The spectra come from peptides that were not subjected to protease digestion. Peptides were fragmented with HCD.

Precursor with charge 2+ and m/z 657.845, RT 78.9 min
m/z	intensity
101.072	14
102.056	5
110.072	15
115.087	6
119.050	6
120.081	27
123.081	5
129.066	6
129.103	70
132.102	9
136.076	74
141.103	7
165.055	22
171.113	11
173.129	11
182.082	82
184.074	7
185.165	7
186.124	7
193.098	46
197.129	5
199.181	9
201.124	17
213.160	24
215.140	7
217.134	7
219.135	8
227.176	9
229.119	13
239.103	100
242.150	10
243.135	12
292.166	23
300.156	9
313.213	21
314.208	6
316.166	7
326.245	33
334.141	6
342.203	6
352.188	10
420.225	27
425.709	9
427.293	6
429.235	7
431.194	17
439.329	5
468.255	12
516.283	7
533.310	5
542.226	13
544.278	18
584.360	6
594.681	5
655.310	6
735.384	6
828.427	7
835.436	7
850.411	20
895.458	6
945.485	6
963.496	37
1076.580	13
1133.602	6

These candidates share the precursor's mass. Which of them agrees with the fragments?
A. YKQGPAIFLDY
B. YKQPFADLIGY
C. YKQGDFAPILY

Choice B (YKQPFADLIGY). b and y ions that find a matching peak: 5 for A, 12 for B and 5 for C.

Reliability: 99%
Annotated peaks:
- Imm-Q, 101.07
- Imm-F, 120.08
- Imm-Y, 136.08
- internal IG, 171.11
- y1, 182.08
- internal LI-CO, 199.18
- internal DL-CO, 201.12
- internal LI, 227.18
- internal DL, 229.12
- y2, 239.10
- b2, 292.17
- internal ADL, 300.16
- internal PFA, 316.17
- internal FAD, 334.14
- internal DLI, 342.20
- y3, 352.19
- b3, 420.23
- b7²⁺, 425.71
- internal PFAD, 431.19
- internal PFADL, 544.28
- b6, 735.38
- b7, 850.41
- y8, 895.46
- b8-H2O, 945.49
- b8, 963.50
- b9, 1076.58
- b10, 1133.60